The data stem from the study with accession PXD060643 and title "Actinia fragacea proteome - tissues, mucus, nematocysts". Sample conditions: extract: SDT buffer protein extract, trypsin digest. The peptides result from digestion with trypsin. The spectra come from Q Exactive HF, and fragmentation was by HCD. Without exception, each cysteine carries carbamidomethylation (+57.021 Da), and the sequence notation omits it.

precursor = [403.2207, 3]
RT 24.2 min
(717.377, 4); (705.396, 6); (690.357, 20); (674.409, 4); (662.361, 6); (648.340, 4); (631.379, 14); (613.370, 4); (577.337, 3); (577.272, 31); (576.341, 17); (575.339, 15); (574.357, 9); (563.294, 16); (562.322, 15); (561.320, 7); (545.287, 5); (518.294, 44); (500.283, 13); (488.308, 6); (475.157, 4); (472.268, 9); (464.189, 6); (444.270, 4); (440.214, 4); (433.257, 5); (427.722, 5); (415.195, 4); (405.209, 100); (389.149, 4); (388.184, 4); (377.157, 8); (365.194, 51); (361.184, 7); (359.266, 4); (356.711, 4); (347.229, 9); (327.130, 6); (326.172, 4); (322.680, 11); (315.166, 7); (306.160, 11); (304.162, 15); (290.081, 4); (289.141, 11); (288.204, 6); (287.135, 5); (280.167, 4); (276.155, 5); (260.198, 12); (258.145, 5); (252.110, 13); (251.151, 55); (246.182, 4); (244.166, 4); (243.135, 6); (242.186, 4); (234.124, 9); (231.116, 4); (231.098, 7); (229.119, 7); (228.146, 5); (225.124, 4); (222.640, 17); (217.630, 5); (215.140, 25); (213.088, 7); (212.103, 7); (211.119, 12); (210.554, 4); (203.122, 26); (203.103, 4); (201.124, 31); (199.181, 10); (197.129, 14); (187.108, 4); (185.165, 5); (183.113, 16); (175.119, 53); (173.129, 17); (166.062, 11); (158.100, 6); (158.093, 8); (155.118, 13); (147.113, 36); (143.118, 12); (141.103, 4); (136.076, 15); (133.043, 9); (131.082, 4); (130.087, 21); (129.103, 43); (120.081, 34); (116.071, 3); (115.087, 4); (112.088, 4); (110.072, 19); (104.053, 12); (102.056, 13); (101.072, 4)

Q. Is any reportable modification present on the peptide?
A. Modifications to report: none.

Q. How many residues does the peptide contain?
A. Residues: 10.

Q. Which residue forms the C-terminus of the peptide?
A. That is arginine (R).

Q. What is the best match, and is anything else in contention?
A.
1. IHNPDLLTER (very high, 99%)

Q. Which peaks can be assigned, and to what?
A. y1+ (175.119); y2+ (304.162); y3+ (405.209); y4+ (518.294); y5+ (631.379); b2+ (251.151); b3+ (365.194); b5+ (577.272); b5++ (289.141); b6+ (690.357); y1-NH3+ (158.093); y2-NH3+ (287.135); y3-NH3+ (388.184); y4-H2O+ (500.283); y5-H2O+ (613.370); a6+ (662.361); internal PDL (326.172); internal NPD (327.130); internal NPDL (440.214); internal HNPD (464.189); imm E (102.056); imm H (110.072); imm R-NH3 (112.088)

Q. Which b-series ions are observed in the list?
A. b2, b3, b5 and b6.